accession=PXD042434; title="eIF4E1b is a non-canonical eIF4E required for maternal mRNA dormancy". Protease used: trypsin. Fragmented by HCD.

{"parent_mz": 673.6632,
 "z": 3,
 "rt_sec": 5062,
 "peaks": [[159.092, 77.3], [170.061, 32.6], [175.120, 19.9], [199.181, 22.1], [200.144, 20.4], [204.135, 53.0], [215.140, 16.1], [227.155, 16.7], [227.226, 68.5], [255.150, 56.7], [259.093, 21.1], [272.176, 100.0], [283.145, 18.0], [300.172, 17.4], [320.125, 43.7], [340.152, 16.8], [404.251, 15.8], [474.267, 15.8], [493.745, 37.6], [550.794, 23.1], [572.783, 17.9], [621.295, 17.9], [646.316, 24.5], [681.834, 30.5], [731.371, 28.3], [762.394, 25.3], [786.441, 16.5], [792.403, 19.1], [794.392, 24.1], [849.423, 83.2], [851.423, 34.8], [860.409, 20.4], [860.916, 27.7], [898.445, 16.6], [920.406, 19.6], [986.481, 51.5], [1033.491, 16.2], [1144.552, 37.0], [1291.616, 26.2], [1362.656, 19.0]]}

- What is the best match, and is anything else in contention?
  WLEEVAFSAHGTTGFNPR (confidence 0.99)

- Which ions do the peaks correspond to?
    175.120 y1
  272.176 y2
  792.403 y7
  849.423 y8
  986.481 y9
  493.745 y9(2+)
  1144.552 y11
  572.783 y11(2+)
  1291.616 y12
  646.316 y12(2+)
  1362.656 y13
  681.834 y13(2+)
  731.371 y14(2+)
  860.409 y16(2+)
  300.172 b2
  1033.491 b9
  255.150 y2-NH3
  259.093 EE internal
  159.092 imm(W)
  860.916 y16(2+) iso1